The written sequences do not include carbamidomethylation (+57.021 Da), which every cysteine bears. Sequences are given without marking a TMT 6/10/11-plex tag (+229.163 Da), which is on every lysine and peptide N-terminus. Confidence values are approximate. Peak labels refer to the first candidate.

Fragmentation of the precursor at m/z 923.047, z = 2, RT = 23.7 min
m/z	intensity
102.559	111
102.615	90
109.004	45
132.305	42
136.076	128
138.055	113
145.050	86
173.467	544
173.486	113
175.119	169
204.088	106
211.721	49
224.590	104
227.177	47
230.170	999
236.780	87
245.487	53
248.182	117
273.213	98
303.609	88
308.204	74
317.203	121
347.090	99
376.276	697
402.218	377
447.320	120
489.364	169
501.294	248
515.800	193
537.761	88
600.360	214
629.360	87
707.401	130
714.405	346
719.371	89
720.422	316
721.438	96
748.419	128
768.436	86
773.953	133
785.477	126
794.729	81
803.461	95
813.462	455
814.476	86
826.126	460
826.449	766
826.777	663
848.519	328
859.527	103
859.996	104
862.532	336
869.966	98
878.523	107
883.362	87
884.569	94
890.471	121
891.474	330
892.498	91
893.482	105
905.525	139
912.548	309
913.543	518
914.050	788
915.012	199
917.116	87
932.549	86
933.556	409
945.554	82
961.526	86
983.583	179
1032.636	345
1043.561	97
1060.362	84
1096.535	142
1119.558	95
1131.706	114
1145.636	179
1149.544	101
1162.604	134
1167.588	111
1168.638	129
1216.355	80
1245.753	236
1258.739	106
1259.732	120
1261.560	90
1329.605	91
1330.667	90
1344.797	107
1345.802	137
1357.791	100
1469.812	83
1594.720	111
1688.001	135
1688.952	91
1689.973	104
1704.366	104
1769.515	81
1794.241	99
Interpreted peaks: 376.28 -> y1+ +K, 489.36 -> y2+ +L, 862.53 -> y6+, 933.56 -> y7+ +A, 1032.64 -> y8+ +V, 1131.71 -> y9+ +V, 1245.75 -> y10+ +N, 1344.80 -> y11+ +V, 402.22 -> b2+ +GD, 501.29 -> b3+ +V, 600.36 -> b4+ +V, 714.41 -> b5+ +N, 813.46 -> b6+ +V, 912.55 -> b7+ +V, 983.58 -> b8+ +A, 1168.64 -> b10+ +GQ, 1469.81 -> b13+ +STL, 785.48 -> a6+, 914.05 -> p-H2O++, 230.17 -> whole tag, 1345.80 -> y11+ M+1
Candidate peptides:
1) GDVVNVVAGQSTLK 0.99
Mods: only the fixed ones
Intensity explained: 38%
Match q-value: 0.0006
Neutral mass: 1844.079 Da
Specificity: one end was not made by the enzyme

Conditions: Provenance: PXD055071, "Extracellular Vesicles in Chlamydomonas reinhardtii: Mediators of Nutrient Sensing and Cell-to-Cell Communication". Source species: Chlamydomonas reinhardtii. Recorded for this sample: material: extracellular vesicles from culture medium. Proteins were subjected to digestion with trypsin. Precursors were fragmented using HCD; instrument: Orbitrap Fusion.